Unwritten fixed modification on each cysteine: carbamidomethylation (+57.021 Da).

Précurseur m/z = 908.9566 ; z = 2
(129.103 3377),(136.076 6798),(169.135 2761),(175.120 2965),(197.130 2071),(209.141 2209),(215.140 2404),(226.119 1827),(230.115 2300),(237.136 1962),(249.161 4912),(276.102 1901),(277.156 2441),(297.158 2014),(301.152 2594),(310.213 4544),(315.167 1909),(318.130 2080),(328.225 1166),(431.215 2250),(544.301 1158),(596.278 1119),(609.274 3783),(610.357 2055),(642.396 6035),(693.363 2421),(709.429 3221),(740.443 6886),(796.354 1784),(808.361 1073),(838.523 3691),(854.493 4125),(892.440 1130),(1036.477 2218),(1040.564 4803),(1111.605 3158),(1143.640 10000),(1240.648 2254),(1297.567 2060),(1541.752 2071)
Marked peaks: 175.120 (y1 +R); 740.443 (y6); 854.493 (y7 +N); 1040.564 (y8 +W); 1111.605 (y9 +A); 1240.648 (y10 +E); 277.156 (b2 +YI); 249.161 (a2); 136.076 (imm(Y))
Peptide candidates:
1. YIDGQEAWNPIQQVR 99%
Mods: none
Calculated mass: 1815.8904 Da
Intensity explained: 32%
Bonds covered: 7 of 14
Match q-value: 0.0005
Order not fixed by the main ion series: Y1-I2, D3-Q5, P10-V14

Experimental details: Sample: Nematostella vectensis. Cleaved with trypsin. For these measurements the instrument was Q Exactive and fragmentation was done by HCD.